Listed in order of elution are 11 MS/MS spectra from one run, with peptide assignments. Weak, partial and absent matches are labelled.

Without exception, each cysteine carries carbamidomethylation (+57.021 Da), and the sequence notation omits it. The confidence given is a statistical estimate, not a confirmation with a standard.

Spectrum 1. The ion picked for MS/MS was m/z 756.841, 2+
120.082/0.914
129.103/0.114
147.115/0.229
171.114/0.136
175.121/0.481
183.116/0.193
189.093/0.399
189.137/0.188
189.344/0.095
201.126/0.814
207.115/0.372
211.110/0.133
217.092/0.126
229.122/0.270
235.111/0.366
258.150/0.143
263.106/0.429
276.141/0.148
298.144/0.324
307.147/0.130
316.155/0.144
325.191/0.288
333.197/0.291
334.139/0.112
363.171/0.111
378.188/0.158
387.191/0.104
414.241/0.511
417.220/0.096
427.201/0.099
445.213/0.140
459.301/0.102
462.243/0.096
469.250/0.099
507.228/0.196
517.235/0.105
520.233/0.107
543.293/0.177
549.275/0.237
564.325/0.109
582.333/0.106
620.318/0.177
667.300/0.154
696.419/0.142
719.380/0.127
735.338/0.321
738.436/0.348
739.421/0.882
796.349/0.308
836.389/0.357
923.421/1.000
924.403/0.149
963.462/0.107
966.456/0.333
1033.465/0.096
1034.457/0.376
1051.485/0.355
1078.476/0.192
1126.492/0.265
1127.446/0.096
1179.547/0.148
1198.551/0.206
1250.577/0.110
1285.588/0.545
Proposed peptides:
1) LGSECGIEFDEEK (confidence 0.95)
What each peak is: 120.082 -> imm F; 129.103 -> y1-H2O+; 147.115 -> y1+; 171.114 -> b2+; 258.150 -> b3+; 387.191 -> b4+; 520.233 -> y4+; 667.300 -> y5+; 796.349 -> y6+; 966.456 -> y8+; 1126.492 -> y9+

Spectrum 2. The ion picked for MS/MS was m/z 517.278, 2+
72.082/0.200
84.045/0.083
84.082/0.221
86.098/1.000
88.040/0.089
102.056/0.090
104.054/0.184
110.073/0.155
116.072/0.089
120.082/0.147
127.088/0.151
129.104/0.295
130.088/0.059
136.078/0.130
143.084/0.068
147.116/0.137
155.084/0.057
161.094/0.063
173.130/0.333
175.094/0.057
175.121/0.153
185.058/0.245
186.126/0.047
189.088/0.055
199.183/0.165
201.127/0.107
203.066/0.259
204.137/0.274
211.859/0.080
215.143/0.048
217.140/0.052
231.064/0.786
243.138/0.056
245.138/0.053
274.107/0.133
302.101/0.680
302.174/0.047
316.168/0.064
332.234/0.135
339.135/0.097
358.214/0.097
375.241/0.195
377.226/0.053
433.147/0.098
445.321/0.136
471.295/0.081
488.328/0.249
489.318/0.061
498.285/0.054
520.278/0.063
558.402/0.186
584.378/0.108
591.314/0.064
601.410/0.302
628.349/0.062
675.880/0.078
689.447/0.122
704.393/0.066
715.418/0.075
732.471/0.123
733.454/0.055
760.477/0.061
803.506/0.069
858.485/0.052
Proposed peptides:
1) DDAMLLK[Carbamyl]GK (confidence 0.90)
What each peak is: 84.082 -> imm K-NH3; 86.098 -> imm L/I; 88.040 -> a1+; 104.054 -> imm M; 129.104 -> y1-H2O+; 130.088 -> y1-NH3+; 147.116 -> y1+; 186.126 -> y2-H2O+; 203.066 -> a2+; 204.137 -> y2+; 217.140 -> internal ML-CO; 231.064 -> b2+; 245.138 -> internal ML; 274.107 -> a3+; 302.101 -> b3+; 358.214 -> y3-NH3+; 375.241 -> y3+; 433.147 -> b4+; 471.295 -> y4-NH3+; 488.328 -> y4+; 584.378 -> y5-NH3+; 601.410 -> y5+; 715.418 -> y6-NH3+; 803.506 -> y7+

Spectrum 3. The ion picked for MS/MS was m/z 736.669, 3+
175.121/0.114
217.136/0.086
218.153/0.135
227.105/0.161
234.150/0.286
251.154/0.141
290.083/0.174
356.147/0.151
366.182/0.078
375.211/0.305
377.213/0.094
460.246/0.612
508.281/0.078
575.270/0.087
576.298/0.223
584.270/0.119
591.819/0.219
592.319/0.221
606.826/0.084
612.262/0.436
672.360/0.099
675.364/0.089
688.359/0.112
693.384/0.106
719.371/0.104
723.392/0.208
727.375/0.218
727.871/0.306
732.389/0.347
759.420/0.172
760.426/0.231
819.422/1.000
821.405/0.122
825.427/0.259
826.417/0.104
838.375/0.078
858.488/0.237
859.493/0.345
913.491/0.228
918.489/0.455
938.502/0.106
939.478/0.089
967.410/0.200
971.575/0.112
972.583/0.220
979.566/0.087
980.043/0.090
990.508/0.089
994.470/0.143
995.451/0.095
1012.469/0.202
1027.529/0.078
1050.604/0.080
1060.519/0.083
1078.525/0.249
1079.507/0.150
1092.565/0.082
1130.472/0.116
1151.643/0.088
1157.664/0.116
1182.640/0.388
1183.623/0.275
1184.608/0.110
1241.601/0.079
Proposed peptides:
1) GSHCGIPEEYCVSGVNTWR (confidence 0.99)
What each peak is: 175.121 -> y1+; 576.298 -> y4+; 584.270 -> a6+; 612.262 -> b6+; 675.364 -> y5+; 732.389 -> y6+; 819.422 -> y7+; 918.489 -> y8+; 967.410 -> b9+; 1060.519 -> y9-H2O+; 1078.525 -> y9+; 1130.472 -> b10+; 1241.601 -> y10+

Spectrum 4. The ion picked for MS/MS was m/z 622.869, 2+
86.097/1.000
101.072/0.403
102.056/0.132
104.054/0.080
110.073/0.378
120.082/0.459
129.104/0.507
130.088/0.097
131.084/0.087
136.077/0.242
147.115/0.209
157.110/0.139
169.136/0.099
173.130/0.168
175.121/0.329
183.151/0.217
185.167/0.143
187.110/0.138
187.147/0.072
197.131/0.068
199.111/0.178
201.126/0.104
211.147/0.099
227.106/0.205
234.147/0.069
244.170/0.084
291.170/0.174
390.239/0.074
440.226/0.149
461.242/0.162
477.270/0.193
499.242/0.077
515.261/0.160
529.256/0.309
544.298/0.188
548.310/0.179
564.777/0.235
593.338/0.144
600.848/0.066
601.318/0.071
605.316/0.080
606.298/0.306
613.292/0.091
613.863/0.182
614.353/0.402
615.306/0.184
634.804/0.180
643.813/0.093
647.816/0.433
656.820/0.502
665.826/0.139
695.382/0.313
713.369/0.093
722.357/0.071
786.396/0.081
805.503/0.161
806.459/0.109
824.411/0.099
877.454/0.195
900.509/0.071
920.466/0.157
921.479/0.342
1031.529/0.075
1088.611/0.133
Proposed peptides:
1) RPADVIFATVR (confidence 0.35)
What each peak is: 86.097 -> imm L/I; 120.082 -> imm F; 157.110 -> y1-H2O+; 175.121 -> y1+; 440.226 -> b4+; 477.270 -> b9-H2O++; 593.338 -> y5+; 613.863 -> parent-H2O++; 614.353 -> parent-NH3++; 805.503 -> y7+; 1088.611 -> y10+

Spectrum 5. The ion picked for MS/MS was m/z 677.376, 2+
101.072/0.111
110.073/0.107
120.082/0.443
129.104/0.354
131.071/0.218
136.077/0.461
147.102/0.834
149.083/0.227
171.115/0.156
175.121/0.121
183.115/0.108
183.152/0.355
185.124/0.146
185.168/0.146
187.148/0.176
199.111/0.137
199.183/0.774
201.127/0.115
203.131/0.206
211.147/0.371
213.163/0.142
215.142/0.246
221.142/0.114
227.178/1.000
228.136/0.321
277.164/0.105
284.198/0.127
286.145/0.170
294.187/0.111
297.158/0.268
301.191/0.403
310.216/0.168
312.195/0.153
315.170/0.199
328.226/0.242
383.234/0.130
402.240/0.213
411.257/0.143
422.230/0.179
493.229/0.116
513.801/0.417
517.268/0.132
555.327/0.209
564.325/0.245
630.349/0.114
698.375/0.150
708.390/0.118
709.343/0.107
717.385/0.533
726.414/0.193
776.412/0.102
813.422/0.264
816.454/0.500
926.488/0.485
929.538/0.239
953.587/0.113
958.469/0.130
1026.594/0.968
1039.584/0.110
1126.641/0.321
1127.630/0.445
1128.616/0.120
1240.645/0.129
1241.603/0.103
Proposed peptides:
1) INSILDYISTSK (confidence 0.85)
What each peak is: 129.104 -> y1-H2O+; 136.077 -> imm Y; 228.136 -> b2+; 297.158 -> b3-H2O+; 315.170 -> b3+; 422.230 -> y4+; 698.375 -> y6+; 813.422 -> y7+; 926.488 -> y8+; 1039.584 -> y9+; 1240.645 -> y11+

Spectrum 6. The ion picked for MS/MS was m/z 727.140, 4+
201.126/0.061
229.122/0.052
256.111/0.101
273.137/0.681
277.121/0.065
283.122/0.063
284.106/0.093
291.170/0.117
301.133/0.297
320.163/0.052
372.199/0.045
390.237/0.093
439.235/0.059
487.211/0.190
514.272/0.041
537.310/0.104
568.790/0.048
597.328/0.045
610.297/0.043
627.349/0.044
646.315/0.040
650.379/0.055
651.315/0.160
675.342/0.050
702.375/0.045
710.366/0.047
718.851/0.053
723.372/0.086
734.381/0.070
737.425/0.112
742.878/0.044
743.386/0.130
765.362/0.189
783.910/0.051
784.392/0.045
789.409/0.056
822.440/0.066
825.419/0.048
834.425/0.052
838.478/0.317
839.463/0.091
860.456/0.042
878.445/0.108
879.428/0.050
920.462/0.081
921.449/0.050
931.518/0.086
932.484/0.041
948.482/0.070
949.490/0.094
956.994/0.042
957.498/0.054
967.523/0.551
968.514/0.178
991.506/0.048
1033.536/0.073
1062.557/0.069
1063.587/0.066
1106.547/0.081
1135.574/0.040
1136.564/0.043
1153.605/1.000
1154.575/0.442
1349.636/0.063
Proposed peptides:
1) QHKHDLLTEPDLGVTIDLINPDTYR isolated at M+2 (confidence 0.90)
What each peak is: 439.235 -> y3+; 646.315 -> b5+; 651.315 -> y5+; 710.366 -> y12++; 734.381 -> b13-NH3++; 742.878 -> b13++; 743.386 -> b13++ isotope; 765.362 -> y6+; 783.910 -> b14-NH3++; 822.440 -> b22+++; 834.425 -> b15-NH3++; 878.445 -> y7+; 948.482 -> b17-NH3++; 956.994 -> b17++; 957.498 -> y17-NH3++; 968.514 -> parent+++; 991.506 -> y8+; 1106.547 -> y9+

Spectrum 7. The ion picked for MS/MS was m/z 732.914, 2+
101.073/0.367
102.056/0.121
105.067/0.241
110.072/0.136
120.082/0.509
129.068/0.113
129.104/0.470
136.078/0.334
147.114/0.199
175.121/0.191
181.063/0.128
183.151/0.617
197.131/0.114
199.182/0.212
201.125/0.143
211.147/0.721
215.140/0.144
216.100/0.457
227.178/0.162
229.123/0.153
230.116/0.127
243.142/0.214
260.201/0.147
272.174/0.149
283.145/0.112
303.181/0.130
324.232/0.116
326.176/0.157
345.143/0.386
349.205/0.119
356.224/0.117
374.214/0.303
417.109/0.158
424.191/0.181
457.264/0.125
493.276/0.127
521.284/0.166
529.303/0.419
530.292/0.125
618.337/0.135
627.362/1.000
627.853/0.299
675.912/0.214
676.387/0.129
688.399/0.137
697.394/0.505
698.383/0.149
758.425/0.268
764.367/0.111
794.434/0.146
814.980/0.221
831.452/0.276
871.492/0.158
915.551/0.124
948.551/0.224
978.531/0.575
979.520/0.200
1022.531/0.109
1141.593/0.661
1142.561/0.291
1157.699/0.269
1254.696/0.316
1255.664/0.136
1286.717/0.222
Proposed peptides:
1) IPLYFVNAQFPR (confidence 0.99)
What each peak is: 101.073 -> imm Q; 120.082 -> imm F; 136.078 -> imm Y; 175.121 -> y1+; 183.151 -> a2+; 211.147 -> b2+; 272.174 -> y2+; 324.232 -> b3+; 374.214 -> internal PLY; 521.284 -> internal PLYF; 618.337 -> y5+; 831.452 -> y7+; 978.531 -> y8+; 1141.593 -> y9+

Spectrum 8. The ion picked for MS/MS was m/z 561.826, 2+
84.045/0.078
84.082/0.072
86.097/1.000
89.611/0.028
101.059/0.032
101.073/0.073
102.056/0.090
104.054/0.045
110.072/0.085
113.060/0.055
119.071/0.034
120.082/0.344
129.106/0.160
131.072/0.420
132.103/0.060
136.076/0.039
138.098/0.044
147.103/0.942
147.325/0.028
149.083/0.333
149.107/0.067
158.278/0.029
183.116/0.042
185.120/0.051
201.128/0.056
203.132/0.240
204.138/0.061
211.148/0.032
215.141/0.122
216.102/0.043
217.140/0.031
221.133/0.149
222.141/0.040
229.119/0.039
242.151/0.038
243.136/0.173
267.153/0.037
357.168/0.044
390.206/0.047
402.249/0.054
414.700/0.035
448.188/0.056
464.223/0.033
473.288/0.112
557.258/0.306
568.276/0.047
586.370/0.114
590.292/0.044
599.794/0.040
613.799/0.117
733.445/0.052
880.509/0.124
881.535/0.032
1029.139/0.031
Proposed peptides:
1) LEFFLAGIGR (confidence 0.80)
What each peak is: 84.045 -> imm E-H2O; 86.097 -> imm L/I; 102.056 -> imm E; 120.082 -> imm F; 215.141 -> a2+; 242.151 -> internal LAG; 243.136 -> b2+; 390.206 -> b3+; 402.249 -> y4+; 473.288 -> y5+; 586.370 -> y6+; 733.445 -> y7+; 880.509 -> y8+

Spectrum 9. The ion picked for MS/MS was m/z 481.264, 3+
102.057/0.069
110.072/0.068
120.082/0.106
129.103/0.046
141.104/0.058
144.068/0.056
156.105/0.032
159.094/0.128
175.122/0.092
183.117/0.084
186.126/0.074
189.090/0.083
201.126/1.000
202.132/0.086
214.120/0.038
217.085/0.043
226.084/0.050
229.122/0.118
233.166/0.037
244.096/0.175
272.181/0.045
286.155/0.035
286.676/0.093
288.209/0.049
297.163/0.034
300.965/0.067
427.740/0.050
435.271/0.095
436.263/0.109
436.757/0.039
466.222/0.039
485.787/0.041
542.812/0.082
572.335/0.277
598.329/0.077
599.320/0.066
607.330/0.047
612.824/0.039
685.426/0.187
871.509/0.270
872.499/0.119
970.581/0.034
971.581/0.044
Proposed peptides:
1) DLENVWLHFIR (confidence 0.99)
What each peak is: 102.057 -> imm E; 110.072 -> imm H; 120.082 -> imm F; 159.094 -> imm W; 175.122 -> y1+; 186.126 -> internal NV-CO; 201.126 -> a2+; 214.120 -> internal NV; 226.084 -> internal EN-H2O; 229.122 -> b2+; 244.096 -> internal EN; 286.676 -> y4++; 288.209 -> y2+; 427.740 -> y6-NH3++; 435.271 -> y3+; 436.263 -> y6++; 485.787 -> y7++; 542.812 -> y8++; 572.335 -> y4+; 598.329 -> y9-H2O++; 607.330 -> y9++; 685.426 -> y5+; 871.509 -> y6+; 970.581 -> y7+

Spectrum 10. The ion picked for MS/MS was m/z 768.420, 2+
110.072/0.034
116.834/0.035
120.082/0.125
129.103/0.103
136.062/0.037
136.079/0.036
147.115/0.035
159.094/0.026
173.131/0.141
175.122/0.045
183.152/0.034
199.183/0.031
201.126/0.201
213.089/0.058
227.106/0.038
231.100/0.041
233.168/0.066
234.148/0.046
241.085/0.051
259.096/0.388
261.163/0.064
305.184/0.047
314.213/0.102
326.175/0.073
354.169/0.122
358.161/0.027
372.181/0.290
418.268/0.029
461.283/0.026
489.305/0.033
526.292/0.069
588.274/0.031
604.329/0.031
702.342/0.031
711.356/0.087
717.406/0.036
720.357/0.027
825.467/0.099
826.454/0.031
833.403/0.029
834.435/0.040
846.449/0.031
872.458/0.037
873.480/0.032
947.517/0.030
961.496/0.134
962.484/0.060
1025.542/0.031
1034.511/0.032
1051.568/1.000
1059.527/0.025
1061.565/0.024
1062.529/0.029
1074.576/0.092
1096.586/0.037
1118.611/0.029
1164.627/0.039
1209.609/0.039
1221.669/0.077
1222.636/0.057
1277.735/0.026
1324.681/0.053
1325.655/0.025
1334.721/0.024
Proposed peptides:
1) EELIPEYLNFIR (confidence 0.65)
What each peak is: 120.082 -> imm F; 136.079 -> imm Y; 175.122 -> y1+; 227.106 -> internal PE; 231.100 -> a2+; 233.168 -> internal FI-CO; 241.085 -> b2-H2O+; 259.096 -> b2+; 261.163 -> internal FI; 354.169 -> b3-H2O+; 372.181 -> b3+; 526.292 -> y8++; 711.356 -> b6+; 825.467 -> y6+; 1051.568 -> y8+; 1164.627 -> y9+; 1277.735 -> y10+

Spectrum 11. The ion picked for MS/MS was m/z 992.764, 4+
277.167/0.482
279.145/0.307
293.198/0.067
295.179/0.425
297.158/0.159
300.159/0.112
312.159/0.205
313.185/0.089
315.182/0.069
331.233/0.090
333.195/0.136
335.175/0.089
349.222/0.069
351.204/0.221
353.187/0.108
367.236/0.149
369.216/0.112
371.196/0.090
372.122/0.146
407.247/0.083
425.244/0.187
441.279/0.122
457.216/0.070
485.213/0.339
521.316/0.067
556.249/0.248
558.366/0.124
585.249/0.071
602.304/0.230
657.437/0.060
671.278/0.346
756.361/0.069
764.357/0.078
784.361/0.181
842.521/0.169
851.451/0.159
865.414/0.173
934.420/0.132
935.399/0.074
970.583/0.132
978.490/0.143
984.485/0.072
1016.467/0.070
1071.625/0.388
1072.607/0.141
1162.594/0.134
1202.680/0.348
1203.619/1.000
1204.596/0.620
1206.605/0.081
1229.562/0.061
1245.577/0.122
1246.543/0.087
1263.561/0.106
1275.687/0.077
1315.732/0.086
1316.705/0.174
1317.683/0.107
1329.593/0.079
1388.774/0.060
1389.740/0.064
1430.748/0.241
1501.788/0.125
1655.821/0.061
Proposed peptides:
1) ESIPCPTESVYPPLVNCVAPVDIILPQITSNMWAR isolated at M+1 (confidence 0.55)
What each peak is: 312.159 -> b3-H2O+; 602.304 -> y10++; 764.357 -> y6+; 865.414 -> y7+; 978.490 -> y8+; 1203.619 -> y10+; 1263.561 -> b11+; 1316.705 -> y11+

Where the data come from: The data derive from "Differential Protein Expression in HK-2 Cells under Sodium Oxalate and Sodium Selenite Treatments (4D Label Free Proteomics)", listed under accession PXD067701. Sample source (organism): Homo sapiens. The sample: strain: HK-2; material: cells. The digest was prepared with trypsin. Run on Q Exactive, fragmented with HCD.